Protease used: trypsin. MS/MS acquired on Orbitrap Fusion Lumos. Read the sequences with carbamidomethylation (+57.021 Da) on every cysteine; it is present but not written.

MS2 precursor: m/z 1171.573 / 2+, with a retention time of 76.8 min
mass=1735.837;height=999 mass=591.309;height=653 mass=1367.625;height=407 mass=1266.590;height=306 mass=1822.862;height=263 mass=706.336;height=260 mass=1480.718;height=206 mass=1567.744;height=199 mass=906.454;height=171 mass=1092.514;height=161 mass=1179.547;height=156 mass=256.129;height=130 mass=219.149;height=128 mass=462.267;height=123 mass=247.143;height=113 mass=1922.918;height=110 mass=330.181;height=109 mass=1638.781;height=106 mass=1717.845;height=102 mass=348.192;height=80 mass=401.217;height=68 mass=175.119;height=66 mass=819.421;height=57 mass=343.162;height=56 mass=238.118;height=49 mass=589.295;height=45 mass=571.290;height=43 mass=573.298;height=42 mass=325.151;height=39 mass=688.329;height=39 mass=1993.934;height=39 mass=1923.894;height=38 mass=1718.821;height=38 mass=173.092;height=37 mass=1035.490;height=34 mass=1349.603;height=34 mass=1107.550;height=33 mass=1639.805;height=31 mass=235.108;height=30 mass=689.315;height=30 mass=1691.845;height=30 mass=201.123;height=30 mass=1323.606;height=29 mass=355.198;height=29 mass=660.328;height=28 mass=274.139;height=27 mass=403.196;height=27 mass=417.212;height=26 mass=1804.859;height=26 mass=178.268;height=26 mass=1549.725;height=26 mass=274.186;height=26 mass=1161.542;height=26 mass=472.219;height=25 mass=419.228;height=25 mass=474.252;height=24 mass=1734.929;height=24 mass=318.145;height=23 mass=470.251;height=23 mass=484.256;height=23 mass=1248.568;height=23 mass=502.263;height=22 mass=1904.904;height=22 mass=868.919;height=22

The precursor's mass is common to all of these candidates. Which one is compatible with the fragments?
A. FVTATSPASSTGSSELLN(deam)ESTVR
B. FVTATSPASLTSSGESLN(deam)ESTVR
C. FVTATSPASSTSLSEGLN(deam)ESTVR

Choice B, FVTATSPASLTSSGESLN(deam)ESTVR. Matched b and y ions stand at 16 for A, 21 for B and 16 for C.

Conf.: 99%
Identified fragments: {"internal TA": 173.09, "y1+": 175.12, "internal VT": 201.12, "a2+": 219.15, "internal SPA-H2O": 238.12, "b2+": 247.14, "internal SPA": 256.13, "internal TAT": 274.14, "y2+": 274.19, "b3-H2O+": 330.18, "internal SPAS": 343.16, "b3+": 348.19, "b4-H2O+": 401.22, "b4+": 419.23, "y4+": 462.27, "b5-H2O+": 502.26, "y5-H2O+": 573.30, "b6-H2O+": 589.30, "y5+": 591.31, "y6-H2O+": 688.33, "y6-NH3+": 689.32, "y6+": 706.34, "y7+": 819.42, "y8+": 906.45, "y9+": 1035.49, "y10+": 1092.51, "y11-H2O+": 1161.54, "y11+": 1179.55, "y12-H2O+": 1248.57, "y12+": 1266.59, "y13-H2O+": 1349.60, "y13+": 1367.63, "y14+": 1480.72, "y15-H2O+": 1549.73, "y15+": 1567.74, "y16+": 1638.78, "y17-NH3+": 1718.82, "y17+": 1735.84, "y18-H2O+": 1804.86, "y18+": 1822.86, "y19+": 1923.89}